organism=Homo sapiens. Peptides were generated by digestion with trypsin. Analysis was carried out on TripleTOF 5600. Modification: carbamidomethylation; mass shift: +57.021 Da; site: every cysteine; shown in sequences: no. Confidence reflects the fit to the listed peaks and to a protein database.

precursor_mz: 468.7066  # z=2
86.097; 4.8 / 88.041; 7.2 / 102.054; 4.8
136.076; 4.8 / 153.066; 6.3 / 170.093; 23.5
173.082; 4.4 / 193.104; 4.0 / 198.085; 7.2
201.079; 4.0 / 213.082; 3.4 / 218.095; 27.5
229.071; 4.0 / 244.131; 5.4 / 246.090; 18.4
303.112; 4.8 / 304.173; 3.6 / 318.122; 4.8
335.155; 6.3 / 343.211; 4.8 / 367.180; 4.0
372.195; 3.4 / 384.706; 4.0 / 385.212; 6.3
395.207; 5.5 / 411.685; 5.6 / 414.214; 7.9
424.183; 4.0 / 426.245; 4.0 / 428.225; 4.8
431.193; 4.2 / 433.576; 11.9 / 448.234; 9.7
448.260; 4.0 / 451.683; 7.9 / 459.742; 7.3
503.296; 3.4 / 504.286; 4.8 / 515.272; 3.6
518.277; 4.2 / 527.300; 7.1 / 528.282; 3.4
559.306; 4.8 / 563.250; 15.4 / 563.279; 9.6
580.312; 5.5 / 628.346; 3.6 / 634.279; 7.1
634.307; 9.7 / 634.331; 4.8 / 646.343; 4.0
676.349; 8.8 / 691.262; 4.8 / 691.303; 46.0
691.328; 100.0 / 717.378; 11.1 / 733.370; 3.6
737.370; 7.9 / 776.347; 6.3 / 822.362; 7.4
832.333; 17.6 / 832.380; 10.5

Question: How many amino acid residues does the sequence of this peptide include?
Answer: It contains 8 residues.

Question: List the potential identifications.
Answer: NMGADLCR
Reliability: 99%

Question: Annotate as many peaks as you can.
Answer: 335.155 y2; 448.234 y3; 563.250 y4; 634.307 y5; 691.328 y6; 822.362 y7; 411.685 y7²⁺; 246.090 b2; 303.112 b3; 318.122 y2-NH3; 218.095 a2; 86.097 Imm-L/I; 88.041 Imm-D

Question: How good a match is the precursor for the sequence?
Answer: From the calculated m/z, 468.7049, an error of +3.5 ppm follows.

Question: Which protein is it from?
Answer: Procollagen-lysine,2-oxoglutarate 5-dioxygenase 1 (PLOD1, Q02809), residues 363 to 370.

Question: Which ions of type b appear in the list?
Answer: b2 and b3.